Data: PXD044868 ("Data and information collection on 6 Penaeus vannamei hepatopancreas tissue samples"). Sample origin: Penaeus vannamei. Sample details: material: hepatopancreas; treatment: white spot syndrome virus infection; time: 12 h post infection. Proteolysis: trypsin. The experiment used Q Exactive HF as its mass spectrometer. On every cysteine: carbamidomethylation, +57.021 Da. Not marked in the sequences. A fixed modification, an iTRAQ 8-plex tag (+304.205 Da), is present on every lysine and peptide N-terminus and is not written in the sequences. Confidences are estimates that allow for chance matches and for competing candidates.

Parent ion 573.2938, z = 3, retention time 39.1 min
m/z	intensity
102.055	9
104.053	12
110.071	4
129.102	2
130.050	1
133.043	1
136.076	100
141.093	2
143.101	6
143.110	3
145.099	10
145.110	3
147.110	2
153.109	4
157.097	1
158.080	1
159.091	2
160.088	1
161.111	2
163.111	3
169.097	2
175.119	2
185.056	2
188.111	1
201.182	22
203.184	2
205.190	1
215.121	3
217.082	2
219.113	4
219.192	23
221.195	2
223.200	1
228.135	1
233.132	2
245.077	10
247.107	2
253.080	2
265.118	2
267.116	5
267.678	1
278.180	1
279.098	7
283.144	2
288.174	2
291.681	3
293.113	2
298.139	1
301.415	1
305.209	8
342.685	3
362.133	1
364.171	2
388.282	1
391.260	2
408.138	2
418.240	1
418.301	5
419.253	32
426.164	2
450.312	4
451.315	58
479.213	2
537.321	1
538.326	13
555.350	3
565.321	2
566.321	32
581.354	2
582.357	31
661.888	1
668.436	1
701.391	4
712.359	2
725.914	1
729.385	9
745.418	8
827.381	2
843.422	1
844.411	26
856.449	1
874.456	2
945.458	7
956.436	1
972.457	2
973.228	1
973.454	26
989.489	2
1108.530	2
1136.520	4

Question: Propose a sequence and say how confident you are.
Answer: NFYDEYMK
Assignment confidence: very strong

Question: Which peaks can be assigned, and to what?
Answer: 102.06: imm E; 104.05: imm M; 136.08: imm Y; 217.08: int. DE-CO; 245.08: int. DE; 265.12: int. EY-CO; 279.10: int. YD; 291.68: y2^2; 293.11: int. EY; 305.21: cleaved tag; 391.26: a1; 408.14: int. YDE; 419.25: b1; 426.16: int. FYD; 451.32: y1; 538.33: a2; 566.32: b2; 582.36: y2; 701.39: a3; 712.36: b3-NH3; 729.39: b3; 745.42: y3; 827.38: b4-NH3; 844.41: b4; 856.45: y4-H2O; 874.46: y4; 945.46: a5; 972.46: y5-NH3; 973.45: b5; 989.49: y5; 1136.52: b6